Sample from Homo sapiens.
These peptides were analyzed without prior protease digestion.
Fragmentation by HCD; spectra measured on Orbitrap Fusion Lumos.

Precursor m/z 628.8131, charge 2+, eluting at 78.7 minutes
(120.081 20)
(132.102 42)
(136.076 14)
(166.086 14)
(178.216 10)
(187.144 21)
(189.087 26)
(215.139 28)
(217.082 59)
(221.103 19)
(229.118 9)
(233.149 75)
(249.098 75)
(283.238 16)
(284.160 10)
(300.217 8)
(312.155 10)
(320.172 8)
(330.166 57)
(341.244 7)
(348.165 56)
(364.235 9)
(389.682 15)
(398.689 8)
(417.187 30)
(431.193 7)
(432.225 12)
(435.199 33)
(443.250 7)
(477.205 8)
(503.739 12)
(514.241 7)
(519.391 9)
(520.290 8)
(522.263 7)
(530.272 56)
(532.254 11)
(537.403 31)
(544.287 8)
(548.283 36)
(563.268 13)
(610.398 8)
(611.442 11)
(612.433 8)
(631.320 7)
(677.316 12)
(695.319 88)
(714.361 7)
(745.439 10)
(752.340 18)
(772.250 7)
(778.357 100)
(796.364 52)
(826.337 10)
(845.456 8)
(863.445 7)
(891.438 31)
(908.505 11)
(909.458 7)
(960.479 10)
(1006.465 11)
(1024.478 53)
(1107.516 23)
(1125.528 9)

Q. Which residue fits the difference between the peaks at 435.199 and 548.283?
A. The interval measures 113.084 and matches leucine or isoleucine (L/I), residue mass 113.084.

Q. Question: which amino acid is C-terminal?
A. Leucine or isoleucine [L/I].

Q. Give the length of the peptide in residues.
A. Length: 11 residues.

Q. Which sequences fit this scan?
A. [Gln->pyro-Glu]-QHVSLM[Oxidation]TLDTI
Assignment confidence: 99%

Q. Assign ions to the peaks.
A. 778.357 -> b7-H2O | 695.319 -> b6 | 249.098 -> b2 | 233.149 -> y2 | 217.082 -> internal DT | 330.166 -> y3-H2O | 530.272 -> b5-H2O | 348.165 -> b3 | 1024.478 -> b9 | 796.364 -> b7 | 132.102 -> y1 | 548.283 -> b5 | 435.199 -> b4 | 891.438 -> b8-H2O | 417.187 -> b4-H2O | 215.139 -> y2-H2O | 189.087 -> internal DT-CO | 1107.516 -> b10-H2O | 221.103 -> a2 | 389.682 -> b7-H2O²⁺ | 563.268 -> b10²⁺ | 503.739 -> b9-H2O²⁺ | 1006.465 -> b9-H2O | 960.479 -> b9-CH4SO | 229.118 -> internal LD | 1125.528 -> b10 | 845.456 -> b8-CH4SO | 520.290 -> a5 | 477.205 -> internal M[Oxidation]TLD | 320.172 -> a3 | 398.689 -> b7²⁺ | 909.458 -> b8 | 631.320 -> b6-CH4SO | 443.250 -> y4-H2O